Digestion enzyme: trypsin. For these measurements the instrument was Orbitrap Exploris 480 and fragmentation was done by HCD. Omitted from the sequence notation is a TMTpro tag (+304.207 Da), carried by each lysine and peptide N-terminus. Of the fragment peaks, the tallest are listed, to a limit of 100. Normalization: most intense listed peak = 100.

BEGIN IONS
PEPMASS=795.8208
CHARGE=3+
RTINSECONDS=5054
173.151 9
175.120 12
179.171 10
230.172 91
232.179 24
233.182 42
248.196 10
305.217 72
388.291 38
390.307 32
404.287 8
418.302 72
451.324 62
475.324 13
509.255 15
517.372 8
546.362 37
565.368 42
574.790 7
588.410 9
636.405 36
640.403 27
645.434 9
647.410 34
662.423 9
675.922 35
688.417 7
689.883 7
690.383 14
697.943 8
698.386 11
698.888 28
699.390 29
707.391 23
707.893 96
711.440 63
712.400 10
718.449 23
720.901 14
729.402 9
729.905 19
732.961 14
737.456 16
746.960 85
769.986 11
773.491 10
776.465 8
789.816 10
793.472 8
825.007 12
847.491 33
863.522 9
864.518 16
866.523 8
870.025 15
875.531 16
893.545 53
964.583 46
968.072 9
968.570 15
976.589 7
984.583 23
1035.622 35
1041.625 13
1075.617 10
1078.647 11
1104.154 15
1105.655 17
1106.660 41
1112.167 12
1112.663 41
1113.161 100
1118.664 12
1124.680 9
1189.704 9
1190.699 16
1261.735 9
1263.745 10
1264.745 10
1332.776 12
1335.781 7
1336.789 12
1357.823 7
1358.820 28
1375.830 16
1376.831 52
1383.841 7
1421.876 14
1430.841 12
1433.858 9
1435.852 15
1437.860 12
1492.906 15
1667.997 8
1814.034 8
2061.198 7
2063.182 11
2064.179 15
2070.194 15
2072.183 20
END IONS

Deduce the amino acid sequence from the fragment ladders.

Given a precursor m/z of 795.8208 and a charge of 3+, the neutral mass equals 2384.441 Da.

y ladder as read from the C-terminus, with water plus a proton (19.018) as the base:
y1 451.324: +432.306 = K(+304.21)
y2 565.368: +114.044 = N
y3 636.405: +71.037 = A
y4 737.456: +101.051 = T
y ion 893.545: +156.089 = a gap that could be R, or G + V
y ion 964.583: +71.038 = A
y ion 1035.622: +71.039 = A
y ion 1106.660: +71.038 = A
y ion 1667.997: +561.337 = a gap that could be E + K(+304.21)
Subtract the last y ion from the whole peptide (MH+): 717.45 = a gap, left open

The b ions, taken from the N-terminus, build up from a proton (1.007):
b1 418.302: +417.295 = L/I with the terminal +304.21
b2 475.324: +57.022 = G
b3 546.362: +71.038 = A
b4 647.410: +101.048 = T
b5 718.449: +71.039 = A
b6 847.491: +129.042 = E
b ion 1421.876: +574.385 = a gap, left open
b ion 1492.906: +71.030 = A

Joining the ladders at b 847.491 and y 1106.660: 432.30 = K(+304.21)

That gives LGATAEKAAA<gap 156.089>TANK; these steps do not settle the rest. L is written for L/I.

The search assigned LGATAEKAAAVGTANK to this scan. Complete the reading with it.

Gap 156.089 -> VG (156.090)
Total: 2384.421 Da calculated, 2384.441 Da from the precursor.

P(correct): 0.99
Identified fragments: 305.217 = whole tag; 390.307 = a1; 418.302 = b1; 451.324 = y1; 475.324 = b2; 546.362 = b3; 565.368 = y2; 636.405 = y3; 640.403 = b7^2; 647.410 = b4; 675.922 = b8^2; 711.440 = b9^2; 718.449 = b5; 737.456 = y4; 746.960 = b10^2; 769.986 = y10^2; 776.465 = y5-18; 789.816 = precursor-18^3; 825.007 = b12^2; 847.491 = b6; 866.523 = b13-18^2; 870.025 = y12^2; 875.531 = b13^2; 893.545 = y6; 964.583 = y7; 968.072 = b15^2; 968.570 = b15^2+i; 984.583 = y15^2; 1035.622 = y8; 1106.660 = y9; 1421.876 = b9; 1492.906 = b10; 1667.997 = y11